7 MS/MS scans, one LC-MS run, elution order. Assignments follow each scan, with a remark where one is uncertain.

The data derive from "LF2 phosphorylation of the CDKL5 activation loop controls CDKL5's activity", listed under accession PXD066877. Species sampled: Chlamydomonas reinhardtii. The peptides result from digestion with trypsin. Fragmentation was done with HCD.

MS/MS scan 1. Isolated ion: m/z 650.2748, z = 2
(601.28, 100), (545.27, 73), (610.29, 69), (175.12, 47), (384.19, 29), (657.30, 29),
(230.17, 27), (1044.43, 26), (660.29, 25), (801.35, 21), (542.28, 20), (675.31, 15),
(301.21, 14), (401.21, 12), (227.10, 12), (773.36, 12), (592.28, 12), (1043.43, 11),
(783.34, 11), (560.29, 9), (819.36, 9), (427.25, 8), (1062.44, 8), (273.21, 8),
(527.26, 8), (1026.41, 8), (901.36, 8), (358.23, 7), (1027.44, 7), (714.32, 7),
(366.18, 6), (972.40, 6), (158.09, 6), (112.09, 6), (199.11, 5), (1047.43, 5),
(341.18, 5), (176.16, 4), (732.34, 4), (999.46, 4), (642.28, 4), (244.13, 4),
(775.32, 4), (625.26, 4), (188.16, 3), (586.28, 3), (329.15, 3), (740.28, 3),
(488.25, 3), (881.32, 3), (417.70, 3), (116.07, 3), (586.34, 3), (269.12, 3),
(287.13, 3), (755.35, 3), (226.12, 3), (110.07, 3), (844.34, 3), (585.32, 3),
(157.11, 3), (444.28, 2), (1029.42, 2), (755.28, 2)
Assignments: {"112.09": "imm(R-NH3)", "157.11": "y1-H2O", "158.09": "y1-NH3", "175.12": "y1", "199.11": "int PE-CO", "227.10": "int PE", "230.17": "whole tag", "273.21": "a1", "287.13": "y2-NH3", "301.21": "b1", "358.23": "b2", "384.19": "y3-NH3", "401.21": "y3", "427.25": "b3-H3PO4", "488.25": "y4", "527.26": "y5-H2O", "542.28": "b4-H3PO4", "545.27": "y5", "601.28": "precursor-H3PO4++", "642.28": "y6-H2O", "657.30": "b5-H3PO4", "660.29": "y6", "714.32": "b6-H3PO4", "755.28": "b5", "775.32": "y7", "801.35": "b7-H3PO4", "844.34": "y8-H3PO4", "881.32": "b7-H2O", "901.36": "y9-H3PO4", "1027.44": "b9-H3PO4"}
Candidate: (tmt)-AGS(ph)DDGSPER (confident)

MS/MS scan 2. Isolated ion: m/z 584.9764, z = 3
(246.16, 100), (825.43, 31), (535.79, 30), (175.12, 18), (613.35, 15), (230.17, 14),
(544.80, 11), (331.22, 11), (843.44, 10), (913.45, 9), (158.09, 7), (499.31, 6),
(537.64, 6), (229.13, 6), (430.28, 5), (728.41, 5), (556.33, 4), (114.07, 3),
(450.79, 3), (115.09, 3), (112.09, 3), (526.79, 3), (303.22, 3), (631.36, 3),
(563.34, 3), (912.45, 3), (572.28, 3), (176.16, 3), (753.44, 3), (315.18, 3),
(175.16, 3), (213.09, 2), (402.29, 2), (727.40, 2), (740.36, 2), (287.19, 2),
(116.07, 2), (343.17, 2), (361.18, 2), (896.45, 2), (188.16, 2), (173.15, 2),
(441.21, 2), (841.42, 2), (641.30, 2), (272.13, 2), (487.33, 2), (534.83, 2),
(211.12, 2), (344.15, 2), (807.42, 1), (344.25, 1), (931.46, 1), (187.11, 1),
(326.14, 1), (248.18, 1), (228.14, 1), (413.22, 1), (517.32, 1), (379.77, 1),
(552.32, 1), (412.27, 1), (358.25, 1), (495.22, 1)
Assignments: {"112.09": "imm(R-NH3)", "158.09": "y1-NH3", "175.12": "y1", "230.17": "whole tag", "358.25": "b3++", "450.79": "b6++", "499.31": "b7++", "534.83": "b8++", "552.32": "precursor-H3PO4+++", "563.34": "b9++"}
Candidate: (tmt)-K(tmt)GAAGGPAGANTS(ph)R (leaning) or (tmt)-K(tmt)GAAGGPAGANT(ph)SR (doubtful)

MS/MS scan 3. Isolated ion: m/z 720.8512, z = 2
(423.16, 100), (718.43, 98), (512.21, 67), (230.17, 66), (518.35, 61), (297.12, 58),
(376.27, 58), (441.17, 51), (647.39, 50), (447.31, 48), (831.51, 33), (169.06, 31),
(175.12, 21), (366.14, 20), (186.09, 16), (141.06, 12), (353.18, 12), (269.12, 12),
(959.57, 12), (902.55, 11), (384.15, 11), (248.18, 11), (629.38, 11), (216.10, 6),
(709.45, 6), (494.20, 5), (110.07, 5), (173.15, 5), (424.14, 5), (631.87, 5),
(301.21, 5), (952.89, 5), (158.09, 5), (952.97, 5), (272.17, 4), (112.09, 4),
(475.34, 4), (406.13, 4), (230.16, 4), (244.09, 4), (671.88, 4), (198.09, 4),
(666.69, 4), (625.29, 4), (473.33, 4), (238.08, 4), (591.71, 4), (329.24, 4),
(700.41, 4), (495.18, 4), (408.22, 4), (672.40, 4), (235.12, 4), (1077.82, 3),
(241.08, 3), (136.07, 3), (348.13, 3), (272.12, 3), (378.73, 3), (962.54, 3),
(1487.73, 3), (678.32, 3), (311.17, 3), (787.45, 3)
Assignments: {"158.09": "int GQ-CO", "169.06": "b2-H3PO4", "186.09": "int GQ", "198.09": "int QS-H2O", "216.10": "int QS", "230.17": "whole tag", "272.12": "int AEA", "297.12": "b3-H3PO4", "376.27": "y1", "384.15": "b4-H3PO4", "441.17": "b5-H3PO4", "447.31": "y2", "512.21": "b6-H3PO4", "518.35": "y3", "625.29": "b7-H3PO4", "629.38": "y4-H2O", "647.39": "y4", "700.41": "y5-H2O", "718.43": "y5", "831.51": "y6", "902.55": "y7", "959.57": "y8"}
Candidate: (ac)-S(ph)GQSGAIAEAAK(tmt) (fairly confident) or (ac)-SGQS(ph)GAIAEAAK(tmt) (doubtful)

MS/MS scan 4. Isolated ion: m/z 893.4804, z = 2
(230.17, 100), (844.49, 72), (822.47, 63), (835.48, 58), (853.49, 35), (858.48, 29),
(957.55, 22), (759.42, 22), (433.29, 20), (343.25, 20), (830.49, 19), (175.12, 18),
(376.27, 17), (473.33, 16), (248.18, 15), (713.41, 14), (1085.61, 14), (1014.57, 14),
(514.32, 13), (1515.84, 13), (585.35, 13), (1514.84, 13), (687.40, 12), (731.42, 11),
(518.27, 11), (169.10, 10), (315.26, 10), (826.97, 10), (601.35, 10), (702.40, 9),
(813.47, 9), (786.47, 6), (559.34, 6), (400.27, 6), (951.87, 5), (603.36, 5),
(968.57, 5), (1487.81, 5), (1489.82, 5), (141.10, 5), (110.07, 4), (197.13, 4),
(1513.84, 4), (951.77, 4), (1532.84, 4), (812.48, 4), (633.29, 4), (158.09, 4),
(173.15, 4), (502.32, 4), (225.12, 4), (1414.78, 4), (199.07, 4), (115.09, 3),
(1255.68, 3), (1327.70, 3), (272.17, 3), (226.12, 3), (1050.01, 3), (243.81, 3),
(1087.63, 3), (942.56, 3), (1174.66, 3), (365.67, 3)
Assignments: {"230.17": "whole tag", "315.26": "a1", "343.25": "b1", "376.27": "y1", "400.27": "b2", "433.29": "y2", "502.32": "y3-H3PO4", "514.32": "b3", "601.35": "b4", "603.36": "y4-H3PO4", "702.40": "b5", "731.42": "y6-H3PO4", "759.42": "b6", "830.49": "y7-H3PO4", "844.49": "precursor-H3PO4++", "858.48": "b7", "957.55": "b8", "1014.57": "b9", "1085.61": "b10", "1087.63": "y10-H3PO4", "1174.66": "y11-H3PO4", "1255.68": "b12-H3PO4"}
Candidate: (tmt)-LGNSTGVVGATS(ph)GK(tmt) (fairly confident) or (tmt)-LGNSTGVVGAT(ph)SGK(tmt) (doubtful)

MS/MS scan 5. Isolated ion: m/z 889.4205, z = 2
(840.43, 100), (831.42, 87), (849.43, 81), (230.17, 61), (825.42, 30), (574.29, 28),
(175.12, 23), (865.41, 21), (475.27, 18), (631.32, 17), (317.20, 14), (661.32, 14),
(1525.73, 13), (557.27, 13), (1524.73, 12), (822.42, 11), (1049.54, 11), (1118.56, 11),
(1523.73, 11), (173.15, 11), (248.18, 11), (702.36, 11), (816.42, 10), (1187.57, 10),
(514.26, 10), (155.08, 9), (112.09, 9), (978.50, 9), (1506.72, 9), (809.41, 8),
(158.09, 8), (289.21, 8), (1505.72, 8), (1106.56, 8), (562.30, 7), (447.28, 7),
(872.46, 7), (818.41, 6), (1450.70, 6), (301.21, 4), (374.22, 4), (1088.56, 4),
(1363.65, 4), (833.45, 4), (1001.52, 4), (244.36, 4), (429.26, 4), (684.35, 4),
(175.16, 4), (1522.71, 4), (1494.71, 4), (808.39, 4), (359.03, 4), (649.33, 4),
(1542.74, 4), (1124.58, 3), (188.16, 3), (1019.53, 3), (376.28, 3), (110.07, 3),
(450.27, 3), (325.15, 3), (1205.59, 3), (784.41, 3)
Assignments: {"112.09": "imm(R-NH3)", "155.08": "int PG", "158.09": "y1-NH3", "175.12": "y1", "230.17": "whole tag", "289.21": "a1", "317.20": "b1", "374.22": "b2", "447.28": "a3", "475.27": "b3", "557.27": "y6-NH3", "562.30": "b4", "574.29": "y6", "631.32": "b5-H3PO4", "661.32": "y7", "702.36": "b6-H3PO4", "808.39": "y8", "840.43": "precursor-H3PO4++", "865.41": "y9", "872.46": "b8-H3PO4", "978.50": "y10", "1019.53": "b9-H3PO4", "1049.54": "y11", "1106.56": "b10-H3PO4", "1118.56": "y12-H3PO4", "1205.59": "y13-H3PO4", "1363.65": "y15-H3PO4"}
Candidate: (tmt)-SGTSS(ph)ALGFSPGSTGR (confident)

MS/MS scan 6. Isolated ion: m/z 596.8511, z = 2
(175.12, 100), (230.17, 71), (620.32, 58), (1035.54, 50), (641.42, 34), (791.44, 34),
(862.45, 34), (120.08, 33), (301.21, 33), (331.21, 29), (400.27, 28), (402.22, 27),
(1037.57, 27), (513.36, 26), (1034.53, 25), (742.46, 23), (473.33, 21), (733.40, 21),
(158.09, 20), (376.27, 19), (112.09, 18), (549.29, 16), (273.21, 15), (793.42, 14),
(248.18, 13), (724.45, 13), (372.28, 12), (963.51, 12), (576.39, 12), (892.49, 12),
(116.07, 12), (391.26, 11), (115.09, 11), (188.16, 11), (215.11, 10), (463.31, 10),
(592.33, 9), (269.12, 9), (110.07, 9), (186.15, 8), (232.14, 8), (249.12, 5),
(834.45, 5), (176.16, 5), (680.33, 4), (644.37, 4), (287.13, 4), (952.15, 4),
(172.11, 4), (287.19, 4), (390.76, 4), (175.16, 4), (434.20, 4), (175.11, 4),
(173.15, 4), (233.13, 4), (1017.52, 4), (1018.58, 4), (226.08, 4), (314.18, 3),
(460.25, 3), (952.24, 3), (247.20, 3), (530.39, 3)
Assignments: {"112.09": "imm(R-NH3)", "120.08": "imm(F)", "158.09": "y1-NH3", "175.12": "y1", "230.17": "whole tag", "273.21": "a1", "287.13": "y2-NH3", "301.21": "b1", "372.28": "a2", "400.27": "b2", "434.20": "y3-NH3", "513.36": "b3", "641.42": "b4", "680.33": "y5", "724.45": "b5-H2O", "742.46": "b5", "793.42": "y6", "892.49": "y7", "1018.58": "b7"}
Candidate: (tmt)-AVLQTFER (confident)
Another precursor seems to contribute: (tmt)-GDFAIEVGR (2+), giving y2 232.14, y3 331.21, b2 402.22, y4 460.25, b3 549.29, b4 620.32, y6 644.37, b5 733.40, y7 791.44, b6 862.45

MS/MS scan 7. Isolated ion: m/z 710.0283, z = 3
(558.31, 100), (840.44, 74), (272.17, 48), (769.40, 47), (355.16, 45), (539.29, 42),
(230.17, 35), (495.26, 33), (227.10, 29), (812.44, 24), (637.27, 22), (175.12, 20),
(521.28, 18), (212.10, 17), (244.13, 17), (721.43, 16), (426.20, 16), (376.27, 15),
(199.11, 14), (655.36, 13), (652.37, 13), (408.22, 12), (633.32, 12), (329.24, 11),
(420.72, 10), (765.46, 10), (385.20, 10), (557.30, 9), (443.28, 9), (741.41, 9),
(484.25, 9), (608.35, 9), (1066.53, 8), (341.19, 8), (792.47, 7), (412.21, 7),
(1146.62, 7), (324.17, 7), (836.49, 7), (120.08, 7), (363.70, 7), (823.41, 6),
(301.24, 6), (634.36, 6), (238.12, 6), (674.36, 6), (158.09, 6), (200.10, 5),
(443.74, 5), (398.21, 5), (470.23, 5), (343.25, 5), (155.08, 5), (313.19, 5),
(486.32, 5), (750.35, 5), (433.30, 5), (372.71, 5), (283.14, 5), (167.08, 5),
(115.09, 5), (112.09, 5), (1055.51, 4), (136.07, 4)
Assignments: {"112.09": "imm(R-NH3)", "158.09": "y1-NH3", "175.12": "y1", "199.11": "int PT", "200.10": "int QA", "212.10": "int PN", "227.10": "int PE", "230.17": "whole tag", "272.17": "y2", "283.14": "int PNA", "301.24": "a1", "313.19": "int QAL", "329.24": "b1", "341.19": "y3-H3PO4", "355.16": "int PEQ", "426.20": "int APEQ", "443.28": "b2", "539.29": "y5-H3PO4", "558.31": "b3", "637.27": "y5", "652.37": "y6-H3PO4", "655.36": "b4", "741.41": "a5", "750.35": "y6", "765.46": "y7-H3PO4", "769.40": "b5", "812.44": "a6", "823.41": "b6-NH3", "836.49": "y8-H3PO4", "840.44": "b6", "1066.53": "b8"}
Candidate: (tmt)-VNDPNAPEQALIPTS(ph)PR (confident)